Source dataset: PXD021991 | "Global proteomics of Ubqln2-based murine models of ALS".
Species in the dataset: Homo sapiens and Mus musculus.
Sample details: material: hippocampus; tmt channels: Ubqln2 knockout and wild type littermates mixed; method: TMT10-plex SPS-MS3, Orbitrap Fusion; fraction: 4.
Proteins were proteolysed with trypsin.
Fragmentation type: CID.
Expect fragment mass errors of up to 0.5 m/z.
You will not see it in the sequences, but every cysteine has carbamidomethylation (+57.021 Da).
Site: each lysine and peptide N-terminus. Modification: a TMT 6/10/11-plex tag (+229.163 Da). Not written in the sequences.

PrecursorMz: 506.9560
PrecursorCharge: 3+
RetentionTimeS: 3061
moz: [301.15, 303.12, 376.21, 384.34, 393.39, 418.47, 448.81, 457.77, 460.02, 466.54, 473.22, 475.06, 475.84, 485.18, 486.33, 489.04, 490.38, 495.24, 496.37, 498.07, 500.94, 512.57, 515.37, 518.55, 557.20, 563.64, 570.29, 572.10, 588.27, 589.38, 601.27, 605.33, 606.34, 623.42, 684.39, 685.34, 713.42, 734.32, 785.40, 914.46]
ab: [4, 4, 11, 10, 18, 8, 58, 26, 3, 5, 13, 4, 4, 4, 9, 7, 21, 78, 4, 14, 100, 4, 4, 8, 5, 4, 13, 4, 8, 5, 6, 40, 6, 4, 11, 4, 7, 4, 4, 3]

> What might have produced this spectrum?
ALGVNTEDNK
P(correct): 99%

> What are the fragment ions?
  301.15 b1
  303.12 y3(2+)
  376.21 y1
  384.34 b6-H2O(2+)
  393.39 b6(2+)
  448.81 b7-H2O(2+)
  457.77 b7(2+)
  473.22 y2-NH3
  490.38 y2
  500.94 precursor-H2O(3+)
  515.37 b8(2+)
  570.29 b4
  588.27 y3-NH3
  605.33 y3
  606.34 y3 13C
  684.39 b5
  685.34 b5 13C
  734.32 y4
  785.40 b6
  914.46 b7

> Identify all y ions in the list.
y1, y2, y3 and y4.

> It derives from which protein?
Kalirin (KALRN, O60229, Homo sapiens), residues 1237 to 1246; number of other genes with the same peptide: 1.